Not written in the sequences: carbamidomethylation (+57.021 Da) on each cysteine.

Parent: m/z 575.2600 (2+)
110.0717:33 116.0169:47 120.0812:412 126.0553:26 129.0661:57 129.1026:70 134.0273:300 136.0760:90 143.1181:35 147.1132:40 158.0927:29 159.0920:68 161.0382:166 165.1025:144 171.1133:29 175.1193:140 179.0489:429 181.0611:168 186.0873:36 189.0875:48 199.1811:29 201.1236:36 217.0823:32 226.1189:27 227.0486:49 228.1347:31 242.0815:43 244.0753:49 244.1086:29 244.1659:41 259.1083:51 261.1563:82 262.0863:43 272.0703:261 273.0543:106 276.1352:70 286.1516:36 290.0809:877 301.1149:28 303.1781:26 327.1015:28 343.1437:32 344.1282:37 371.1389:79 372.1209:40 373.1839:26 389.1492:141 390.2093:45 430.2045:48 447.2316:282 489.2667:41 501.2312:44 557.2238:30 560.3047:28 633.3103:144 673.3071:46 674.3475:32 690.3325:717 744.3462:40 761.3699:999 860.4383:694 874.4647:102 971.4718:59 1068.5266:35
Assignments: 175.1193 [y1 +R]; 303.1781 [y2 +Q]; 390.2093 [y3 +S]; 447.2316 [y4 +G]; 633.3103 [y5 +W]; 690.3325 [y6 +G]; 761.3699 [y7 +A]; 860.4383 [y8 +V]; 290.0809 [b2 +CQ[+0.9840]]; 389.1492 [b3 +V]; 158.0927 [y1-NH3]; 286.1516 [y2-NH3]; 373.1839 [y3-NH3]; 430.2045 [y4-NH3]; 673.3071 [y6-NH3]; 744.3462 [y7-NH3]; 971.4718 [y9-H2O]; 272.0703 [b2-H2O]; 273.0543 [b2-NH3]; 371.1389 [b3-H2O]; 372.1209 [b3-NH3]; 262.0863 [a2]; 129.0661 [internal AG]; 143.1181 [internal VA-CO]; 171.1133 [internal VA]; 228.1347 [internal VAG]; 244.1086 [internal GW]; 159.0920 [imm W]
Call: CQ[+0.9840]VAGWGSQR, 99%
PTMs: deamidation on Q2; Mass error: +1.9 ppm; Bonds covered: 8 of 9; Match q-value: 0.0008; Taxon: Homo sapiens; Precursor neutral mass: 1148.505 Da

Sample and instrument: The sample originates from Homo sapiens. Sample conditions: material: sputum. The digestion used trypsin. The data come from Q Exactive HF.